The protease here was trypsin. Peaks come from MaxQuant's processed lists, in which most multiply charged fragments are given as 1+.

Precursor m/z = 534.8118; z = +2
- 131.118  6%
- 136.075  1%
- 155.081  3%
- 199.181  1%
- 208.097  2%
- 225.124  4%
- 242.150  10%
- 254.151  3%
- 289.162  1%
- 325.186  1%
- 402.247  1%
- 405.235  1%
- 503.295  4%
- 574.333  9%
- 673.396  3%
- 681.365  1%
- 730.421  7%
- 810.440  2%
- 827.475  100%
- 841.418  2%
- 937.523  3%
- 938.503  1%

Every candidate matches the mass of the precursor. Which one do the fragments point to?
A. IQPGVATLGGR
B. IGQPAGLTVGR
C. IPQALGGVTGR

A fits best. Totals of matched b and y ions: 8 for A, 1 for B and 1 for C.

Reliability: very high
What each peak is: 289.162: y(3) +GGR | 402.247: y(4) +L | 503.295: y(5) +T | 574.333: y(6) +A | 673.396: y(7) +V | 730.421: y(8) +G | 827.475: y(9) +P | 242.150: b(2) +IQ | 405.235: y(9)-H2O++ | 937.523: y(10)-H2O | 938.503: y(10)-NH3 | 225.124: b(2)-NH3 | 155.081: int PG | 254.151: int PGV | 325.186: int PGVA